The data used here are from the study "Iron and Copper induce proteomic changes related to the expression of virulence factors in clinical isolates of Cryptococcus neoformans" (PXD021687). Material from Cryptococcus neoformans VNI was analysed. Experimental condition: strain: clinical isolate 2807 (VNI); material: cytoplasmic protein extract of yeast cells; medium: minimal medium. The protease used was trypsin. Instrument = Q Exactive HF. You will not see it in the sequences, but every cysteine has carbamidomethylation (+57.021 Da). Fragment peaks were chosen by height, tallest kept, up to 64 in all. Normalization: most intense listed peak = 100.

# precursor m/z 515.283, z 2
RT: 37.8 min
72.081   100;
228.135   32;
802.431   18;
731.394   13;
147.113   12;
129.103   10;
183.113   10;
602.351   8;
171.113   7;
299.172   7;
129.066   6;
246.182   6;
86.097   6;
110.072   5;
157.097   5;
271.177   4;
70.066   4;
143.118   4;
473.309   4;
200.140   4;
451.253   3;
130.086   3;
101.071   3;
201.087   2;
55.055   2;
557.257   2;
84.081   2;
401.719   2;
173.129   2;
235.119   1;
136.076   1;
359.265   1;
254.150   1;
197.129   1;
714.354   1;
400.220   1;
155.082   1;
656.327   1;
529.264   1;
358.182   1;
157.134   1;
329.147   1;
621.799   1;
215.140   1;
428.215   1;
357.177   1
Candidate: AGVAEENIVK
Confidence: 99%
Mods: none
Backbone bonds with an ion: 8 of 9
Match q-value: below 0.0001
Source protein: Saccharopine dehydrogenase [NAD(+), L-lysine-forming] (CNAG_06849, J9VJI8)
Taxon: Cryptococcus neoformans
Measured neutral mass: 1028.551 Da
Residues the ladder does not order: A1-G2
What each peak is:
  147.11 y1
  246.18 y2
  359.27 y3
  473.31 y4
  602.35 y5
  731.39 y6
  802.43 y7
  401.72 y7++
  451.25 y8++
  129.07 b2
  228.14 b3
  299.17 b4
  428.22 b5
  557.26 b6
  129.10 y1-H2O
  130.09 y1-NH3
  101.07 a2
  200.14 a3
  271.18 a4
  400.22 a5
  529.26 a6
  143.12 int. VA-CO
  157.10 int. GV
  171.11 int. VA
  201.09 int. AE
  357.18 int. ENI
  72.08 imm(V)
  84.08 imm(K-NH3)
  86.10 imm(L/I)